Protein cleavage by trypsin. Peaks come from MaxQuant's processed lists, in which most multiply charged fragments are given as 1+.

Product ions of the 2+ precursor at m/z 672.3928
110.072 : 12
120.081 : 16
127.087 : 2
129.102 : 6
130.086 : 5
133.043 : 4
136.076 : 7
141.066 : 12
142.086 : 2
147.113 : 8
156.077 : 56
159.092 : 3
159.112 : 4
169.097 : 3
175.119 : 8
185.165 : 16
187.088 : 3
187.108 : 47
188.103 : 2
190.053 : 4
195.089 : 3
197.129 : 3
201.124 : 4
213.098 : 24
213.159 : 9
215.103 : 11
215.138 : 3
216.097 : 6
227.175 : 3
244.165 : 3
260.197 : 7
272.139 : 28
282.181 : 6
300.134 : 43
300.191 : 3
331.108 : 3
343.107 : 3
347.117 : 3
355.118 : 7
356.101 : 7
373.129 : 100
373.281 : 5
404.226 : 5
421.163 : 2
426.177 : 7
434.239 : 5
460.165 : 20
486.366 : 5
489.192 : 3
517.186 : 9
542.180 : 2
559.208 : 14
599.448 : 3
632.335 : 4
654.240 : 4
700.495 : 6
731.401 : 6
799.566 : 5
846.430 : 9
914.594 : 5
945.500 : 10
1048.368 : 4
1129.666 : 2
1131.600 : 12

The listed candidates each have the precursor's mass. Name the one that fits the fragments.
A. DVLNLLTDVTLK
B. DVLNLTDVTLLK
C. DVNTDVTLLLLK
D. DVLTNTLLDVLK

Selected: C, DVNTDVTLLLLK. Tally of matched b and y ions: 4 for A, 5 for B, 9 for C and 4 for D.

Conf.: secure, 99%
Ions assigned:
129.102,y1-H2O
130.086,y1-NH3
147.113,y1
187.108,a2
215.103,b2
260.197,y2
373.281,y3
486.366,y4
599.448,y5
700.495,y6
799.566,y7
914.594,y8